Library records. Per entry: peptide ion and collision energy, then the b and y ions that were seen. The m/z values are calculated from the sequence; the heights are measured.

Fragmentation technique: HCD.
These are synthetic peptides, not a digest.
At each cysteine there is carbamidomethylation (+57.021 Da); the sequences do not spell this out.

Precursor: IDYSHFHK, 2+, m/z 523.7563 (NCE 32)
BEGIN PEAKS
147.113	27 = y1
229.118	57 = b2
284.172	32 = y2
284.653	6 = y4^2+
328.169	7 = y5^2+
392.182	8 = b3
409.701	64 = y6^2+
431.240	27 = y3
450.704	2 = b7^2+
467.214	62 = y7^2+
479.214	2 = b4
568.299	27 = y4
616.273	9 = b5
655.331	53 = y5
763.341	14 = b6
818.394	75 = y6
900.400	11 = b7
933.421	100 = y7
END PEAKS

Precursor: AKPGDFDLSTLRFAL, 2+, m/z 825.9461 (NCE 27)
BEGIN PEAKS
200.139	10 = b2
469.241	2 = b5
506.309	2 = y4
619.393	1 = y5
720.440	3 = y6
726.380	100 = y13^2+
731.336	2 = b7
760.399	3 = b14^2+
790.428	4 = y14^2+
807.472	8 = y7
920.556	6 = y8
1035.583	4 = y9
1182.652	4 = y10
1297.679	2 = y11
1354.700	4 = y12
1451.753	22 = y13
END PEAKS

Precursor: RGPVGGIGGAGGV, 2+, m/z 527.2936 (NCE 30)
BEGIN PEAKS
118.086	54 = y1
175.108	66 = y2
232.129	51 = y3
303.166	11 = y4
347.703	21 = b8^2+
360.188	10 = y5
376.214	27 = b9^2+
410.251	20 = b4
411.733	34 = b10^2+
417.209	19 = y6
440.243	38 = b11^2+
467.272	5 = b5
468.754	12 = b12^2+
524.294	12 = b6
637.378	53 = b7
644.336	6 = y9
694.399	26 = b8
751.421	67 = b9
822.458	100 = b10
879.480	74 = b11
936.501	61 = b12
END PEAKS

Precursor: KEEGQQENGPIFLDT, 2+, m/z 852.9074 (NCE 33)
BEGIN PEAKS
120.066	31 = y1
235.092	100 = y2
258.145	13 = b2
348.177	18 = y3
387.187	25 = b3
415.188	1 = b7^2+
444.209	6 = b4
472.209	3 = b8^2+
495.245	18 = y4
500.720	43 = b9^2+
549.247	25 = b10^2+
572.267	30 = b5
605.789	13 = b11^2+
679.323	3 = b12^2+
700.326	24 = b6
705.382	6 = y6
762.403	1 = y7
829.369	21 = b7
943.412	21 = b8
1000.433	43 = b9
1097.486	4 = b10
1210.570	31 = b11
END PEAKS

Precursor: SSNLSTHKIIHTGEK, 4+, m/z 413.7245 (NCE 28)
BEGIN PEAKS
147.113	17 = y1
175.071	28 = b2
276.155	2 = y2
286.145	8 = y5^2+
289.114	4 = b3
333.177	8 = y3
342.687	3 = y6^2+
354.873	6 = y9^3+
388.556	5 = y10^3+
402.198	2 = b4
417.567	19 = y11^3+
434.225	27 = y4
455.261	30 = y12^3+
463.277	9 = y8^2+
493.276	17 = y13^3+
522.286	17 = y14^3+
531.806	25 = y9^2+
571.283	22 = y5
582.330	21 = y10^2+
609.833	2 = b11^2+
625.846	100 = y11^2+
682.388	38 = y12^2+
684.367	17 = y6
739.410	5 = y13^2+
797.452	16 = y7
925.547	10 = y8
END PEAKS

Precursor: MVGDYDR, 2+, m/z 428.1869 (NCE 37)
BEGIN PEAKS
175.119	74 = y1
231.116	6 = b2
290.146	6 = y2
453.209	81 = y3
568.236	7 = y4
625.258	100 = y5
724.326	33 = y6
END PEAKS

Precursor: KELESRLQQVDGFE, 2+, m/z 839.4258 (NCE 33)
BEGIN PEAKS
148.060	47 = y1
258.145	25 = b2
295.129	65 = y2
352.150	12 = y3
371.229	15 = b3
467.177	13 = y4
492.777	22 = b8^2+
500.271	15 = b4
556.807	87 = b9^2+
566.246	7 = y5
587.304	10 = b5
606.341	52 = b10^2+
663.854	100 = b11^2+
692.365	48 = b12^2+
743.405	65 = b6
765.899	35 = b13^2+
856.489	30 = b7
984.547	73 = b8
1091.548	7 = y9
1112.606	55 = b9
1178.580	48 = y10
1211.674	25 = b10
1307.623	17 = y11
1326.701	20 = b11
1383.723	27 = b12
1420.707	37 = y12
1549.749	10 = y13
END PEAKS

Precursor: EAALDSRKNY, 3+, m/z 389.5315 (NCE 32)
BEGIN PEAKS
182.081	19 = y1
201.087	3 = b2
296.124	5 = y2
334.180	41 = y5^2+
391.693	48 = y6^2+
424.219	3 = y3
448.235	58 = y7^2+
483.754	38 = y8^2+
519.272	3 = y9^2+
580.320	4 = y4
667.352	49 = y5
782.379	100 = y6
895.463	12 = y7
END PEAKS

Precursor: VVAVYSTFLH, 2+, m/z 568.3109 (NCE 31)
BEGIN PEAKS
156.077	33 = y1
199.144	100 = b2
269.161	24 = y2
270.181	84 = b3
369.250	10 = b4
384.190	4 = y6^2+
416.229	12 = y3
433.724	1 = y7^2+
517.277	11 = y4
532.313	1 = b5
604.309	30 = y5
619.345	2 = b6
767.372	69 = y6
866.441	26 = y7
937.478	85 = y8
1036.546	5 = y9
END PEAKS

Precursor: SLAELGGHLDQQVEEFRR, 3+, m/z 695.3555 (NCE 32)
BEGIN PEAKS
175.119	14 = y1
201.123	51 = b2
239.648	1 = y3^2+
272.160	22 = b3
304.169	2 = y4^2+
383.198	5 = b8^2+
401.203	15 = b4
478.288	4 = y3
514.287	2 = b5
546.283	17 = y8^2+
603.797	6 = y9^2+
607.331	3 = y4
660.339	11 = y10^2+
728.868	9 = y11^2+
736.374	2 = y5
757.379	21 = y12^2+
765.389	1 = b8
785.890	100 = y13^2+
835.442	2 = y6
842.432	57 = y14^2+
906.953	34 = y15^2+
942.472	69 = y16^2+
993.500	2 = b10
1091.559	9 = y8
1206.586	2 = y9
END PEAKS